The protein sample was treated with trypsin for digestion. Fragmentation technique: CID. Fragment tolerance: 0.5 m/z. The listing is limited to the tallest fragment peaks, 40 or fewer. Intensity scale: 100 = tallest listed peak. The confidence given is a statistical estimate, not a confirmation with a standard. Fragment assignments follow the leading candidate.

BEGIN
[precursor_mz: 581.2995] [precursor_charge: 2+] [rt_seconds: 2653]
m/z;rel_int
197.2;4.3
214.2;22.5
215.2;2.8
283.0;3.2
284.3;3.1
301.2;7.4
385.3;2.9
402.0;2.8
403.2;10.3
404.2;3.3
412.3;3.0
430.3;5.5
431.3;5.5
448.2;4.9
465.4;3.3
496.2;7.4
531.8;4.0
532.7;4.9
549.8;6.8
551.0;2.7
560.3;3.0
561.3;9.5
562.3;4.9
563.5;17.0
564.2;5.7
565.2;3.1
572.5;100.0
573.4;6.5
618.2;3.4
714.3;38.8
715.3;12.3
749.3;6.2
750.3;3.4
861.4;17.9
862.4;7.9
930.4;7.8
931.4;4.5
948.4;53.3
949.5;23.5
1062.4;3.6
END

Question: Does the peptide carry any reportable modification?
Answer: Yes, record a heavy SILAC label on K10.

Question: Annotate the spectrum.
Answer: 496.2 y4, 714.3 y6, 861.4 y7, 948.4 y8, 1062.4 y9, 531.8 y9++, 214.2 b2, 301.2 b3, 448.2 b4, 930.4 y8-H2O, 197.2 b2-NH3, 430.3 b4-H2O, 561.3 b5-H2O, 749.3 b7-H2O, 572.5 precursor-H2O++, 715.3 y6 iso1, 949.5 y8 iso1

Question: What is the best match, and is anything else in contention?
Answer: {"VNSFMSTLEK[Label:13C(6)]": 0.99}

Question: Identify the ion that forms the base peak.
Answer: The ion at m/z 572.5 is precursor-H2O++, corresponding to the whole peptide after loss of water.